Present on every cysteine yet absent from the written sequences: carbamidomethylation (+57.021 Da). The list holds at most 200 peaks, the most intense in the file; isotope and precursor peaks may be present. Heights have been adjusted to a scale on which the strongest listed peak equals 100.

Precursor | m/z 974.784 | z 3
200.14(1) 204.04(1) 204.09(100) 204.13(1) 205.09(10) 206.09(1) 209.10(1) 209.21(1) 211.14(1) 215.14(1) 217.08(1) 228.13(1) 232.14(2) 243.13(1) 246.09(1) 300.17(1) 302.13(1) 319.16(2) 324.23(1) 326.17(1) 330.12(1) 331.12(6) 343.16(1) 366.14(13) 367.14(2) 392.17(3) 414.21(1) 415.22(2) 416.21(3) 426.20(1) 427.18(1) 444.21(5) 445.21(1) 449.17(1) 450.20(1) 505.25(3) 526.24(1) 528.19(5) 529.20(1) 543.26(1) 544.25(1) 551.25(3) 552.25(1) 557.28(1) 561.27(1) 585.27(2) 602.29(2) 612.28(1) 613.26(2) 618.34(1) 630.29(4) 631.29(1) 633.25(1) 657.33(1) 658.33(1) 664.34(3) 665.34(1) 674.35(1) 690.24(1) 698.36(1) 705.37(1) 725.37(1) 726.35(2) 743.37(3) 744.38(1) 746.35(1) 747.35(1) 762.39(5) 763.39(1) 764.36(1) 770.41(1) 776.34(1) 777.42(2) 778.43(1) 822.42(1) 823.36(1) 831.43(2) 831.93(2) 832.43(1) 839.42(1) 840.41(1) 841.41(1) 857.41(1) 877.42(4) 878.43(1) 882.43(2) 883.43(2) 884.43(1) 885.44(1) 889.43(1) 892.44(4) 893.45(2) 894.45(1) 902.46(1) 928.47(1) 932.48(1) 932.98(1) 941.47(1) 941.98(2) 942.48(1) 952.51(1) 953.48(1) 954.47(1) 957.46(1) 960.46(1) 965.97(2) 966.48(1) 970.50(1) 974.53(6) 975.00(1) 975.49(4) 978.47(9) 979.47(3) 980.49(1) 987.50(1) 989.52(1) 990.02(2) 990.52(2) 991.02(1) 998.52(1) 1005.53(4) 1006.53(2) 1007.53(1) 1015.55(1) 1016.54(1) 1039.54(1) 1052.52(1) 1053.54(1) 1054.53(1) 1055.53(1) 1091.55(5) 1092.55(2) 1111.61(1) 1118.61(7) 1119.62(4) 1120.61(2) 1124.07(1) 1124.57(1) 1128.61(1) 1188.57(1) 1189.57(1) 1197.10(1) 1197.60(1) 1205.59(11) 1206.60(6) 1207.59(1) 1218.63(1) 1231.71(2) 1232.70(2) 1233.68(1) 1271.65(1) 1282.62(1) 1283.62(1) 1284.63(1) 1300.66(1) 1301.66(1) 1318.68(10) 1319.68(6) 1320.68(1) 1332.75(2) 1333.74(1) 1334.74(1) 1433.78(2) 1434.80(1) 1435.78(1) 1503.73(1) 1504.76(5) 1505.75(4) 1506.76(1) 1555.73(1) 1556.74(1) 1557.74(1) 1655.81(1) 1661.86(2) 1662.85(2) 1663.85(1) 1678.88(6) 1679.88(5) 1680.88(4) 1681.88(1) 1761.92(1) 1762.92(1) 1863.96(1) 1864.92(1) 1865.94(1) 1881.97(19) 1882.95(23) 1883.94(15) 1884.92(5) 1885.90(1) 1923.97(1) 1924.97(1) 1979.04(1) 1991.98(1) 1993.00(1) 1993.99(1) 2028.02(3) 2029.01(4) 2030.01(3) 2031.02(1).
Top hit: MN[Glycan:HexNAc3Hex3Fuc1]TTILLDIITMGDK at M+2
Confidence: fairly confident
Modifications: an N-glycan of composition HexNAc3Hex3Fuc1 on N2 | Chemical formula: C120H206N20O58S2 | Monoisotopic mass: 2919.3226 Da | Backbone bonds with an ion: 11 of 14 | Protein: Uncharacterized protein (PSYICH_LOCUS2983, A0A9P0CMK9) | Residues: 42-56 | Neutral mass: 2921.330 Da (M+2 peak) | Order not shown by the fragments: M1-N2, G13-K15
Ions assigned: HexNAc (204.09) | HexNAc M+1 (205.09) | HexNAc M+2 (206.09) | TI internal (215.14) | y3+ (319.16) | HexHexNAc (366.14) | HexHexNAc M+1 (367.14) | y4+ (450.20) | Hex2HexNAc (528.19) | Hex2HexNAc M+1 (529.20) | y5+ (551.25) | y5+ M+1 (552.25) | b6-NH3+ (657.33) | b6-NH3+ M+1 (658.33) | y6+ (664.34) | y6+ M+1 (665.34) | b7-NH3+ (770.41) | y7+ (777.42) | y7+ M+1 (778.43) | y8+ (892.44) | Y1++ (941.47) | Y1++ M+1 (941.98) | Y1++ M+2 (942.48) | y9+ (1005.53) | y9+ M+1 (1006.53) | y10+ (1118.61) | y10+ M+1 (1119.62) | y10+ M+2 (1120.61) | y11+ (1231.71) | y11+ M+1 (1232.70) | y12+ (1332.75) | y13+ (1433.78) | y13+ M+1 (1434.80) | Y0+ (1678.88) | Y0+ M+1 (1679.88) | Y0+ M+2 (1680.88) | Y0+ M+3 (1681.88) | Y1+ (1881.97) | Y1+Fuc+ (2028.02) | Y1+Fuc+ M+1 (2029.01) | Y1+Fuc+ M+2 (2030.01) | Y1+Fuc+ M+3 (2031.02)

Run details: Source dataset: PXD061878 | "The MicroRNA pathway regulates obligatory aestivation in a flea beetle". Taxonomy: Psylliodes chrysocephalus. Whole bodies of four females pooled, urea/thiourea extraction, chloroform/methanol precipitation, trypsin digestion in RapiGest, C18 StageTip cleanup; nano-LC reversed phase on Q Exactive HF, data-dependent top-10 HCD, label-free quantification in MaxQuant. Recorded for this sample: material: whole body, adult females (pool of 4). Peptides were generated by digestion with trypsin. Fragmented by HCD.